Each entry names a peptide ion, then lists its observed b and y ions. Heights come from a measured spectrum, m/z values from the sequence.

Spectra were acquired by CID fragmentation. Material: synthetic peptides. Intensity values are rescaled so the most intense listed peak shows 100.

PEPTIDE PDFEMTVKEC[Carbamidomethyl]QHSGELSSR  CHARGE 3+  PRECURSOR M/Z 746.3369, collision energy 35
213.087 = 5 b2
262.151 = 2 y2
296.158 = 2 y5^2+
349.183 = 5 y3
360.155 = 17 b3
368.185 = 2 y7^2+
436.715 = 14 y8^2+
462.267 = 22 y4
489.198 = 25 b4
500.744 = 3 y9^2+
539.250 = 16 b9^2+
580.759 = 30 y10^2+
591.310 = 20 y5
619.265 = 6 b10^2+
620.238 = 19 b5
645.281 = 25 y11^2+
648.331 = 39 y6
683.294 = 8 b11^2+
709.328 = 78 y12^2+
721.286 = 8 b6
735.363 = 58 y7
758.862 = 36 y13^2+
795.340 = 16 b13^2+
809.386 = 80 y14^2+
820.355 = 5 b7
823.851 = 5 b14^2+
872.422 = 23 y8
874.906 = 95 y15^2+
888.372 = 12 b15^2+
939.428 = 44 y16^2+
944.914 = 6 b16^2+
948.450 = 6 b8
988.430 = 6 b17^2+
1000.481 = 6 y9
1012.962 = 100 y17^2+
1031.946 = 6 b18^2+
1070.475 = 42 y18^2+
1077.492 = 9 b9
1160.511 = 6 y10
1289.554 = 9 y11
1365.581 = 5 b11
1417.649 = 3 y12

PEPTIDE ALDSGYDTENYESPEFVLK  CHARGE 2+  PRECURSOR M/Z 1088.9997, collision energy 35
359.265 = 10 y3
387.187 = 2 b4
444.209 = 2 b5
506.334 = 13 y4
607.272 = 8 b6
635.376 = 3 y5
722.299 = 12 b7
732.429 = 88 y6
819.461 = 100 y7
823.347 = 8 b8
867.399 = 2 y14^2+
895.910 = 5 y15^2+
939.426 = 14 y16^2+
948.504 = 59 y8
952.389 = 17 b9
996.939 = 12 y17^2+
1053.481 = 3 y18^2+
1066.432 = 17 b10
1111.567 = 38 y9
1225.610 = 53 y10
1229.496 = 25 b11
1354.652 = 31 y11
1358.538 = 36 b12
1445.570 = 37 b13
1455.700 = 33 y12
1570.727 = 36 y13
1671.666 = 7 b15
1733.791 = 8 y14
1790.812 = 6 y15
1818.734 = 8 b16
1877.844 = 2 y16
1917.802 = 16 b17

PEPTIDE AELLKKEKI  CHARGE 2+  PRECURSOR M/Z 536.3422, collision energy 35
201.087 = 12 b2
260.197 = 4 y2
314.171 = 15 b3
379.760 = 5 y6^2+
389.239 = 2 y3
427.255 = 7 b4
436.302 = 45 y7^2+
470.795 = 100 b8^2+
500.824 = 4 y8^2+
517.334 = 10 y4
645.429 = 19 y5
683.445 = 3 b6
758.513 = 14 y6
812.488 = 7 b7
871.598 = 8 y7

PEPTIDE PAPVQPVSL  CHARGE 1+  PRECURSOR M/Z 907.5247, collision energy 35
365.218 = 6 b4
415.255 = 21 y4
493.277 = 52 b5
543.314 = 13 y5
590.330 = 6 b6
689.398 = 22 b7
739.435 = 100 y7
776.430 = 23 b8
810.472 = 4 y8

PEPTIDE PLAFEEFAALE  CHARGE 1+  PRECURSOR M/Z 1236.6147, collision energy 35
429.250 = 2 b4
558.292 = 9 b5
687.335 = 11 b6
808.372 = 6 y7
834.403 = 15 b7
905.440 = 34 b8
955.441 = 1 y8
976.477 = 100 b9
1089.562 = 96 b10

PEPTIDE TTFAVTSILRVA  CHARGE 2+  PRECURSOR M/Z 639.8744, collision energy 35
189.123 = 2 y2
345.224 = 7 y3
421.208 = 1 b4
458.309 = 9 y4
520.277 = 4 b5
538.827 = 10 y10^2+
545.816 = 48 b10^2+
571.393 = 5 y5
589.351 = 10 y11^2+
595.351 = 100 b11^2+
621.324 = 24 b6
658.425 = 3 y6
708.356 = 1 b7
759.472 = 8 y7
821.440 = 3 b8
858.541 = 3 y8
929.578 = 2 y9
934.524 = 4 b9
1076.646 = 6 y10
1090.625 = 16 b10

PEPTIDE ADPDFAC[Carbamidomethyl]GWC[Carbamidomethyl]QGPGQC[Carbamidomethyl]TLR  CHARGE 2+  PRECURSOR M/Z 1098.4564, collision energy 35
389.251 = 2 y3
546.219 = 3 b5
549.281 = 10 y4
617.257 = 8 b6
677.340 = 3 y5
734.361 = 2 y6
777.287 = 8 b7
790.332 = 3 y13^2+
825.850 = 4 y14^2+
831.414 = 24 y7
834.309 = 6 b8
888.436 = 41 y8
899.385 = 10 y15^2+
956.898 = 1 y16^2+
1005.424 = 100 y17^2+
1016.494 = 16 y9
1020.388 = 20 b9
1062.938 = 3 y18^2+
1176.525 = 31 y10
1180.419 = 10 b10
1308.477 = 18 b11
1362.604 = 8 y11
1365.499 = 12 b12
1419.626 = 20 y12
1462.551 = 2 b13
1519.573 = 1 b14
1579.656 = 16 y13
1647.631 = 7 b15
1650.693 = 7 y14
1807.662 = 2 b16

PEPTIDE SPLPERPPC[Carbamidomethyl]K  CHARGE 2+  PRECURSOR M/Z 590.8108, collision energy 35
185.092 = 3 b2
298.176 = 13 b3
442.226 = 44 y7^2+
498.768 = 45 y8^2+
501.249 = 11 y4
517.758 = 3 b9^2+
524.271 = 4 b5
547.295 = 7 y9^2+
657.350 = 9 y5
680.373 = 10 b6
786.393 = 4 y6
883.445 = 100 y7
996.530 = 8 y8
1034.509 = 3 b9

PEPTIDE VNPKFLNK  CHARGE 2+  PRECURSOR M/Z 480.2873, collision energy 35
147.113 = 1 y1
214.119 = 25 b2
261.156 = 3 y2
374.240 = 53 y3
430.753 = 27 y7^2+
521.308 = 10 y4
586.335 = 1 b5
649.403 = 3 y5
699.419 = 2 b6
746.456 = 100 y6
813.462 = 4 b7

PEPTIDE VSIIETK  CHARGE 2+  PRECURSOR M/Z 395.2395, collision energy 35
187.108 = 31 b2
248.160 = 13 y2
300.192 = 4 b3
302.189 = 10 y5^2+
345.705 = 2 y6^2+
377.203 = 10 y3
413.276 = 2 b4
490.287 = 40 y4
542.318 = 5 b5
603.371 = 100 y5
690.403 = 34 y6

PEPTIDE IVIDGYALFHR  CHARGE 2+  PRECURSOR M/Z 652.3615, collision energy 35
213.160 = 14 b2
312.178 = 10 y2
326.244 = 3 b3
432.230 = 6 y7^2+
441.271 = 10 b4
459.246 = 30 y3
489.743 = 10 y8^2+
546.285 = 100 y9^2+
572.330 = 21 y4
595.819 = 16 y10^2+
643.367 = 71 y5
732.393 = 10 b7
806.431 = 10 y6
845.477 = 5 b8
863.452 = 48 y7
978.479 = 42 y8
992.545 = 2 b9
1091.563 = 44 y9
1129.604 = 8 b10

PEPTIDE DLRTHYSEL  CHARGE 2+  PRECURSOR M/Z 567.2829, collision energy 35
243.637 = 11 b4^2+
261.145 = 3 y2
312.167 = 2 b5^2+
348.177 = 6 y3
385.219 = 5 b3
393.698 = 15 b6^2+
437.214 = 27 b7^2+
453.227 = 3 y7^2+
486.267 = 4 b4
501.736 = 100 b8^2+
509.769 = 50 y8^2+
511.240 = 25 y4
623.326 = 36 b5
648.299 = 3 y5
749.346 = 4 y6
786.389 = 32 b6
873.421 = 12 b7
905.448 = 3 y7
1002.464 = 2 b8